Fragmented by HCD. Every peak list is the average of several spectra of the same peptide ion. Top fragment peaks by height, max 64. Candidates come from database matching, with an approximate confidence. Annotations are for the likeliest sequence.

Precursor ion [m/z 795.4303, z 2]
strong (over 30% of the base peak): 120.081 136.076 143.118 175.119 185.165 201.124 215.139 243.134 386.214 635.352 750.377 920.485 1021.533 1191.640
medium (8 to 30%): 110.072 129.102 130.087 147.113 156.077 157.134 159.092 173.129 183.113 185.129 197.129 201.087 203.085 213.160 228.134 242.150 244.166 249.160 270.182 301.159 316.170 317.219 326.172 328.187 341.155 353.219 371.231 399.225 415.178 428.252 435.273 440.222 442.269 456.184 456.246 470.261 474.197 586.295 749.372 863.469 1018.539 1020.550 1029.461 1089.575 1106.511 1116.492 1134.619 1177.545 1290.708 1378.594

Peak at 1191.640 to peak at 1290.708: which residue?
The gap equals 99.068 and corresponds to valine (V), which has a residue mass of 99.068.

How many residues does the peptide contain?
It contains 15 residues.

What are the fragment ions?
F immonium at 120.081, a2 at 143.118, y1 at 175.119, internal VGI at 270.182, a4 at 371.231, b4 at 399.225, a5 at 428.252, y3 at 435.273, b5 at 456.246, y5 at 635.352, y6 at 750.377, y7 at 863.469, y8 at 920.485, y9 at 1021.533, y10 at 1134.619, y11 at 1191.640, y12 at 1290.708

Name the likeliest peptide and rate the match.
VAEVGITGLN[+0.9840]AEFLR - 0.99

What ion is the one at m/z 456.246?
m/z 456.246 is due to b5, that is, the first 5 residues (VAEVG), charge 1+.

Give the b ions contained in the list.
b4 and b5.

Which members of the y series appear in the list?
y1, y3, y5, y6, y7, y8, y9, y10, y11 and y12.